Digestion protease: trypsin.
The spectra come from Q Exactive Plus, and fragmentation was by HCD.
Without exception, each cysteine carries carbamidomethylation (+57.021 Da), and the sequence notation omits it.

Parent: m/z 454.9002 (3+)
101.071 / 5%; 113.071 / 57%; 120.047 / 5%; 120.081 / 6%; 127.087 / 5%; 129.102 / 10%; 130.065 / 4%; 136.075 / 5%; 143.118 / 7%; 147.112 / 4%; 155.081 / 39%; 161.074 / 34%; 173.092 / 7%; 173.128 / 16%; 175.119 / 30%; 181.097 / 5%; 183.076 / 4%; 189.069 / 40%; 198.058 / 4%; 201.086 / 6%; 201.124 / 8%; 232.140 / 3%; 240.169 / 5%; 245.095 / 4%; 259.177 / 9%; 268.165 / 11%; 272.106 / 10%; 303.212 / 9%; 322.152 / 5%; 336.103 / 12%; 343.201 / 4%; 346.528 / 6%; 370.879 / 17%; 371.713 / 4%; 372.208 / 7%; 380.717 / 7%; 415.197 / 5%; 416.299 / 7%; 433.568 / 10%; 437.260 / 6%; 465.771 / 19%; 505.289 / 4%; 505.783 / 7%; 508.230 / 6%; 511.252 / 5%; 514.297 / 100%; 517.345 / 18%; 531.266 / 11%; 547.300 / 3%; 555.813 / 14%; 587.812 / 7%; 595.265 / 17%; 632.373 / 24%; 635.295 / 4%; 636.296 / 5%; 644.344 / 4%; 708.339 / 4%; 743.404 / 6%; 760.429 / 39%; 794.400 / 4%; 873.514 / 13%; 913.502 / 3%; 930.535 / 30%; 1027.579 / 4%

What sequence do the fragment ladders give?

A precursor at m/z 454.9002 with charge 3+ means a neutral mass of 1361.679 Da.

For the y series, read from the C-terminus and start from water plus a proton (19.018):
y1 175.119: +156.101 = R
y2 303.212: +128.093 = K
y3 416.299: +113.087 = L/I
y4 517.345: +101.046 = T
y5 632.373: +115.028 = D
y6 760.429: +128.056 = Q
y7 873.514: +113.085 = L/I
y8 930.535: +57.021 = G
y9 1027.579: +97.044 = P
Delta (MH+ - last y): 335.11 = a gap (residues unknown)

Here is the b series, read from the N-terminus and starting from a proton (1.007):
b2 189.069: +188.062 = a gap that could be G + M, or S + T
b3 336.103: +147.034 = M(+15.99)

These singly charged ions give only part of the sequence: [188.062 Da]M[+15.9949]PGLQDTLKR. L = Leu or Ile.

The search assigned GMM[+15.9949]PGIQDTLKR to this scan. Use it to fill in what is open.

188.062: GM, 188.062 by calculation
The whole peptide comes to 1361.680 Da, against 1361.679 measured.

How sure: 99%
Labelled peaks:
y1 175.12
y2 303.21
y3 416.30
y4 517.35
y4++ 259.18
y5 632.37
y6 760.43
y6++ 380.72
y7 873.51
y7++ 437.26
y8 930.54
y8++ 465.77
y9 1027.58
y9++ 514.30
y9+++ 343.20
y10++ 587.81
b2 189.07
b3 336.10
y6-NH3 743.40
y6-H2O++ 371.71
y6-NH3++ 372.21
y8-NH3 913.50
y9-H2O++ 505.29
y9-NH3++ 505.78
y10-CH4SO++ 555.81
b3-CH4SO 272.11
a2 161.07
precursor-CH4SO+++ 433.57
int PG-CO 127.09
int PG 155.08
int M[+15.9949]P 245.10
int PGI 268.17
int M[+15.9949]PGI 415.20
int PGIQD 511.25
immonium Q 101.07